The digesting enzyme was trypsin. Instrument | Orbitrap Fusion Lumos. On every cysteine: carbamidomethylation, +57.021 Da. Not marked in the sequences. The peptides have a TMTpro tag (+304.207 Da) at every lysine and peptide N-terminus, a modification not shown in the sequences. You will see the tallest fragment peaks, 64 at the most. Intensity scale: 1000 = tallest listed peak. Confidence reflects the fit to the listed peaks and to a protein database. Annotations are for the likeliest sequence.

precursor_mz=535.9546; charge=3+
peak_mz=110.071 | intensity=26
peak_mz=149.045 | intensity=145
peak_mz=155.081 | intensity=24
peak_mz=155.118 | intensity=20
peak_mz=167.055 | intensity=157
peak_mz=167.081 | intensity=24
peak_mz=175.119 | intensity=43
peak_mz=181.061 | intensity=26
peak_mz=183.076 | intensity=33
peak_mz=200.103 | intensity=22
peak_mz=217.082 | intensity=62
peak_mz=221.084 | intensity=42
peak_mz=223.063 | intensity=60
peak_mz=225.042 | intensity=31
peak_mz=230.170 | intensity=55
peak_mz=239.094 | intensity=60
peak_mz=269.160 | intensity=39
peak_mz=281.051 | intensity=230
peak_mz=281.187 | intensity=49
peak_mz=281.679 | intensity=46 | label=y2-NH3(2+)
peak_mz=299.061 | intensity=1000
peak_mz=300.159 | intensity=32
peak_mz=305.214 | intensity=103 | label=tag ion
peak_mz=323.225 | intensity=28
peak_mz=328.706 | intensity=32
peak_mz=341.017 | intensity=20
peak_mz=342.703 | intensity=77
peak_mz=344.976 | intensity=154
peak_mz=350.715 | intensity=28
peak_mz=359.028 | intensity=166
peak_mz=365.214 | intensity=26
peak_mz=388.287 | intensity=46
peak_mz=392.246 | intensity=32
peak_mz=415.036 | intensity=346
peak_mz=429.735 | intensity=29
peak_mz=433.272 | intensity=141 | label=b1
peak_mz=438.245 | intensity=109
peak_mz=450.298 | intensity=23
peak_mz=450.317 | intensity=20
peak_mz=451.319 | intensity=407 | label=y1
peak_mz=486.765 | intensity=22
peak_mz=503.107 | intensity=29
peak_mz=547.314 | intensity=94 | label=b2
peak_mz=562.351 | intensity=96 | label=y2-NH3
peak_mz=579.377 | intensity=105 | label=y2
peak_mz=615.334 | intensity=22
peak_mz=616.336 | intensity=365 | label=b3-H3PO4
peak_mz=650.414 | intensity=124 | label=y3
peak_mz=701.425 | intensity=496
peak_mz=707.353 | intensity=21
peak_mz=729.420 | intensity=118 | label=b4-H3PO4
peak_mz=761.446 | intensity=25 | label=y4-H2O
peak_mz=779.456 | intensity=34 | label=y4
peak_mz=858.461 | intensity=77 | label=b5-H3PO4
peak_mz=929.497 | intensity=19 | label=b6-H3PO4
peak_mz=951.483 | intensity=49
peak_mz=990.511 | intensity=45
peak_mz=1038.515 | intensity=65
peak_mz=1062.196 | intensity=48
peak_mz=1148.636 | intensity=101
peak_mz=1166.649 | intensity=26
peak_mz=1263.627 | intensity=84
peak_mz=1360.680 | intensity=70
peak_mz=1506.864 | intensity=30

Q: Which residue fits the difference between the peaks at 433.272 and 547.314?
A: Observed difference: 114.042. Matching residue: asparagine (N). Residue mass: 114.043.

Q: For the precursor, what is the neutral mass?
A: Using (m/z − 1.00728) × 3, the mass is 1604.842 Da.

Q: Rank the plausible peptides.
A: QNS[+79.9663]LEAQK
Estimated confidence: 99%